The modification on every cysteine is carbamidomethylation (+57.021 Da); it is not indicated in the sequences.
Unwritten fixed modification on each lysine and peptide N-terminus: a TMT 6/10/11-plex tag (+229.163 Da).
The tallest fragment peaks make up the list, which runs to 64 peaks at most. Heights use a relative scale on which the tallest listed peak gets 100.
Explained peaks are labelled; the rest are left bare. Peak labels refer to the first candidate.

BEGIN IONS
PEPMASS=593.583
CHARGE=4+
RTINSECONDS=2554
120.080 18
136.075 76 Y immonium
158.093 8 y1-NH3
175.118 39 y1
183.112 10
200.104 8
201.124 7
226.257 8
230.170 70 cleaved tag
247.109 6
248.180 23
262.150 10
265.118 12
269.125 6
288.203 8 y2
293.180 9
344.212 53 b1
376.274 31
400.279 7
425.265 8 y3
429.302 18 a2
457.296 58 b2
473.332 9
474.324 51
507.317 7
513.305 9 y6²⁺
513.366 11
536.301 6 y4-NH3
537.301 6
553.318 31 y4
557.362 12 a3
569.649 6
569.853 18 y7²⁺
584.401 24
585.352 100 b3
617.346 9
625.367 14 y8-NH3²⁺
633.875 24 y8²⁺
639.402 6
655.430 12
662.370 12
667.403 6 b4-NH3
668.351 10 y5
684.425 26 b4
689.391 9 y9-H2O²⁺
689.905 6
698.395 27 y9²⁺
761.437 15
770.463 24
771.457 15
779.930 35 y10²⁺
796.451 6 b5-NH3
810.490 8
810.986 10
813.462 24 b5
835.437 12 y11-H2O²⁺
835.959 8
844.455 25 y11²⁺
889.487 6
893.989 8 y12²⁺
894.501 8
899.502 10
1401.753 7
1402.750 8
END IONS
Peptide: NLQVEYEQLKDQHLR
Assignment confidence: very strong, 99%
Theoretical neutral mass: 2370.3061 Da | Matched intensity: 63% | Bond coverage: 14 of 14 | Protein's organism: Homo sapiens | Residues whose order the peaks leave open: none

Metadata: Organism(s): Homo sapiens. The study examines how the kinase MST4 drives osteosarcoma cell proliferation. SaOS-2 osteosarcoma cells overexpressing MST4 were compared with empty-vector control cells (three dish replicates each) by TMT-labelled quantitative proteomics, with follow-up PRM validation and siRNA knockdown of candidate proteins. Conditions of this sample: strain: SaOS-2; material: osteosarcoma cells; tmt mix: MST4 overexpression and empty vector control, three replicates each. Peptides were generated by digestion with trypsin. These are HCD spectra acquired on Orbitrap Fusion.